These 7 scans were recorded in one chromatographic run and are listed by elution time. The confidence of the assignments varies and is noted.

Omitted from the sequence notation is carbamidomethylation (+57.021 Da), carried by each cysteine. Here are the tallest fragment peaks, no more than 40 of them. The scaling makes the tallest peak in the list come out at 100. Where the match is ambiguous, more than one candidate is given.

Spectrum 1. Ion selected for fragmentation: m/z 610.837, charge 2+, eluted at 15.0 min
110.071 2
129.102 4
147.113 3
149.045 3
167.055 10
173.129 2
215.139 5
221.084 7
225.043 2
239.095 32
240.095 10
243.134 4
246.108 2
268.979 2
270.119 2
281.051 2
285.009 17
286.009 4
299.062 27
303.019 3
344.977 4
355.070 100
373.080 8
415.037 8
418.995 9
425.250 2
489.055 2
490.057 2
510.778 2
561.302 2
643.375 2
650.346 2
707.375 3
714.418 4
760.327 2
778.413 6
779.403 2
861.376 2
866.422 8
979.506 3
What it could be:
* VTK[GG]ATAQM[Oxidation]LK: 0.90
Mods: a diglycine remnant of ubiquitin on K3 and oxidation on M8
Share of listed intensity explained: 10%
Peak identities: 129.102: y1-H2O, 147.113: y1, 173.129: a2, 425.250: b3-H2O, 510.778: y8++, 561.302: y9++, 643.375: y6-CH4SO, 707.375: y6, 714.418: y7-CH4SO, 778.413: y7

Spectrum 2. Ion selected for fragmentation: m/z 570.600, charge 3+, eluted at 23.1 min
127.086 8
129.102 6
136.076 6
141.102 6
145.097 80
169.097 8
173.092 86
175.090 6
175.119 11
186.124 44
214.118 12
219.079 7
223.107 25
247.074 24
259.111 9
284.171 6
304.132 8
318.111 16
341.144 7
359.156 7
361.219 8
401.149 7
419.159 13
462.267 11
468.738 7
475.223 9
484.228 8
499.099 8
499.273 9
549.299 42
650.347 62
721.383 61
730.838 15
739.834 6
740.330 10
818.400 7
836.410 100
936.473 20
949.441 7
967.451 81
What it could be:
* NVQCSANPSMSHLHK: 0.60
Peak identities: 129.102: y1-H2O, 186.124: a2, 214.118: b2, 284.171: y2, 468.738: y8++, 739.834: y13-H2O++, 740.330: y13-NH3++, 936.473: y8
Likely interfering peptide: TAMDATSTSVR (2+, m/z 570.27): 173.092: b2, 175.119: y1, 304.132: b3, 361.219: y3, 419.159: b4, 462.267: y4, 549.299: y5, 650.347: y6, 721.383: y7, 836.410: y8, 967.451: y9

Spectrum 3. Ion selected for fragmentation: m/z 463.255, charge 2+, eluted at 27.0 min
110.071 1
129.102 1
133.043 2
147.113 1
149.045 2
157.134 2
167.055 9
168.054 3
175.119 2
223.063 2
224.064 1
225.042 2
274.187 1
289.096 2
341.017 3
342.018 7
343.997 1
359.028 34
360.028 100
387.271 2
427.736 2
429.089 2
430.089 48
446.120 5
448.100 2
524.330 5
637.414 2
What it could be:
* AGCIHLVR: 0.90
Mods: only the fixed ones
Share of listed intensity explained: 8%
Peak identities: 110.071: imm H, 133.043: imm C(cam), 175.119: y1, 274.187: y2, 289.096: b3, 387.271: y3, 427.736: y7++, 524.330: y4, 637.414: y5

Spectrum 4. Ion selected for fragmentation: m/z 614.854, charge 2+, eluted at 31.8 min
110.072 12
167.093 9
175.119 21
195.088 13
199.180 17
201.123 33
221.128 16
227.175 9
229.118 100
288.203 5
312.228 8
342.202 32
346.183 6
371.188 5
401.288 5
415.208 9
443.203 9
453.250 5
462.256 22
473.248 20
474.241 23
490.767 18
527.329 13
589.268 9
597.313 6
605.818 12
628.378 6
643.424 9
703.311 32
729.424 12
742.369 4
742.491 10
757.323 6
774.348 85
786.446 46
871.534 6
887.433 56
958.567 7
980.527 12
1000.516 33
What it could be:
* VGNSEVK[GG]IIR: 0.90
Mods: a diglycine remnant of ubiquitin on K7
Share of listed intensity explained: 8%
Peak identities: 175.119: y1, 288.203: y2, 401.288: y3, 643.424: y4, 742.491: y5, 871.534: y6, 958.567: y7
Likely interfering peptide: TFGHGTTPAAIR (2+, m/z 614.83): 443.203: b4, 527.329: y5, 628.378: y6, 729.424: y7, 786.446: y8, 980.527: y10

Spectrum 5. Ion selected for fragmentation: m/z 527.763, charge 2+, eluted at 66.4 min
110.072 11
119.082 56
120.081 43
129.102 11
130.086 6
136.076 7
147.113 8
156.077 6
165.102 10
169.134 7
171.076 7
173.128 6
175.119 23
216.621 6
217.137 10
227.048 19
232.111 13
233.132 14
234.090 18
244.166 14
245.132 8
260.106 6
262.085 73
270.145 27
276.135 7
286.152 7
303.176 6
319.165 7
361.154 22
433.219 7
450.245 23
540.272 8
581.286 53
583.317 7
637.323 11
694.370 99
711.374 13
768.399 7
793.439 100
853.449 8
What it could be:
* TCVLMFQR: 0.99
Mods: only the fixed ones
Share of listed intensity explained: 65%
Peak identities: 120.081: imm F, 175.119: y1, 217.137: internal LM-CO, 232.111: internal CV-CO, 234.090: a2, 245.132: internal LM, 260.106: internal CV, 262.085: b2, 276.135: internal FQ, 286.152: y2-NH3, 303.176: y2, 361.154: b3, 433.219: y3-NH3, 450.245: y3, 581.286: y4, 694.370: y5, 793.439: y6

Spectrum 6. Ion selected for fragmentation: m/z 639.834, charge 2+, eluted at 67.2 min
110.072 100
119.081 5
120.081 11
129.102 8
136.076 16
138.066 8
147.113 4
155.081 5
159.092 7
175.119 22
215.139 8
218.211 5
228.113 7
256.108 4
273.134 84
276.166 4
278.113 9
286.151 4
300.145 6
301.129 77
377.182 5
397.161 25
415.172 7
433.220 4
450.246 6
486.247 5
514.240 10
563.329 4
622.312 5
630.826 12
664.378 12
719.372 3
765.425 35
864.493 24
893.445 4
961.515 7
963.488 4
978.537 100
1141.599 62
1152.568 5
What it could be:
* HYNVTTLFQR: 0.99
Mods: none
Share of listed intensity explained: 88%
Peak identities: 110.072: imm H, 120.081: imm F, 136.076: imm Y, 175.119: y1, 215.139: internal TL, 273.134: a2, 278.113: internal YN, 286.151: y2-NH3, 301.129: b2, 377.182: internal YNV, 397.161: b3-H2O, 415.172: b3, 433.220: y3-NH3, 450.246: y3, 486.247: a4, 514.240: b4, 563.329: y4, 630.826: precursor-H2O++, 664.378: y5, 765.425: y6, 864.493: y7, 961.515: y8-NH3, 978.537: y8, 1141.599: y9

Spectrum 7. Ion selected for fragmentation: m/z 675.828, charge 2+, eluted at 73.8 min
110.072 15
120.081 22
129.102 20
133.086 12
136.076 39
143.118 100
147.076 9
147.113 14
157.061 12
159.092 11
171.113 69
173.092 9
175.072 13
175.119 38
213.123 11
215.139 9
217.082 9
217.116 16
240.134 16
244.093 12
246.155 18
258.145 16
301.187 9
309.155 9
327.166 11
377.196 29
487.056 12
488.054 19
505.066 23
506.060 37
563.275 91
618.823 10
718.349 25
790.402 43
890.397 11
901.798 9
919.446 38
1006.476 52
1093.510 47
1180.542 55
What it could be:
* GLSSSENIWMAR: 0.99
Mods: none
Share of listed intensity explained: 68%
Peak identities: 143.118: a2, 147.076: internal SS-CO, 157.061: internal SS-H2O, 159.092: imm W, 171.113: b2, 175.072: internal SS, 175.119: y1, 217.082: internal SE, 240.134: b3-H2O, 244.093: internal EN, 246.155: y2, 258.145: b3, 327.166: b4-H2O, 377.196: y3, 563.275: y4, 790.402: y6, 919.446: y7, 1006.476: y8, 1093.510: y9, 1180.542: y10

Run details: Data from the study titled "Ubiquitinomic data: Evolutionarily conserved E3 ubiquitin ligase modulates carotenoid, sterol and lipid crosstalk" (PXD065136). Sample origin: Phaffia rhodozyma. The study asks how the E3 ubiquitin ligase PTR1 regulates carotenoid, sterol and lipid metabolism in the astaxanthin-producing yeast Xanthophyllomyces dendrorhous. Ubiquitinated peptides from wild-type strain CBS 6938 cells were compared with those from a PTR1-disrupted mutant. Experimental condition: strain: CBS 6938; genotype: wild type; material: cells; time: 12 h culture; extract: K-ε-GG ubiquitin remnant peptide enrichment. The protein sample was treated with trypsin for digestion. Fragment spectra were generated by HCD and measured on Q Exactive HF-X.